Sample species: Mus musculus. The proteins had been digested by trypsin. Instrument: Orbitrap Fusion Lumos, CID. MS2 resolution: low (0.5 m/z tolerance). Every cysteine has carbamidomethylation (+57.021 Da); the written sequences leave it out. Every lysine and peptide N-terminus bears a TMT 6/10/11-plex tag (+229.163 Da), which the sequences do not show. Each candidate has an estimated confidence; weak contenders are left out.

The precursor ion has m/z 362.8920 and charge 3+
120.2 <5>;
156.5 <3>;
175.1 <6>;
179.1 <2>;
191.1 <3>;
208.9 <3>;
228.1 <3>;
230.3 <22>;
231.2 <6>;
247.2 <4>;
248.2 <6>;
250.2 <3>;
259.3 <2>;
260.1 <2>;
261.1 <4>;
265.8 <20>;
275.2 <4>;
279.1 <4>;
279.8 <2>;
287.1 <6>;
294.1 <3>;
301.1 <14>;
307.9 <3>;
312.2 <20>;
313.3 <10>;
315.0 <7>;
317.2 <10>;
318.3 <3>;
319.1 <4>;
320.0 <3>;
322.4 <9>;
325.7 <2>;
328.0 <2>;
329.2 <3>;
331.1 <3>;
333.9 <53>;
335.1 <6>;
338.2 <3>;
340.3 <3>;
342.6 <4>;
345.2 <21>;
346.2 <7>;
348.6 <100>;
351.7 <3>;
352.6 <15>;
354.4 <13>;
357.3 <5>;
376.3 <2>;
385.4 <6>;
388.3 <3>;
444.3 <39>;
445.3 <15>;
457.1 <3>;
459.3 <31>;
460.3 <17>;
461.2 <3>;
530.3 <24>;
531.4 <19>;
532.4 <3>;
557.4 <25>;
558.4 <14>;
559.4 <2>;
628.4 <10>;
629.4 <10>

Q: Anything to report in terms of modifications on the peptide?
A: Nope.

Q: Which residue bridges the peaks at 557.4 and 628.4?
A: The spacing comes out at 71.0. That corresponds to alanine (A), residue mass 71.0.

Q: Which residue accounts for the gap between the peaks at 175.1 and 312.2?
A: It works out to 137.1, which fits histidine (H) (residue mass 137.1).

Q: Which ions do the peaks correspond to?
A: y(1) (175.1); y(2) (312.2); y(3) (459.3); y(3)++ (230.3); y(4) (530.3); y(4)++ (265.8); y(5)++ (322.4); b(2) (444.3); b(3) (557.4); b(4) (628.4); immonium F (120.2); b(2) M+1 (445.3)

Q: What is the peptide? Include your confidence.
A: TILAFHR
Estimated confidence: 0.99
Next best: none

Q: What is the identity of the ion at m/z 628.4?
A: The ion b(4) accounts for m/z 628.4: the first 4 residues (TILA), charge 1+.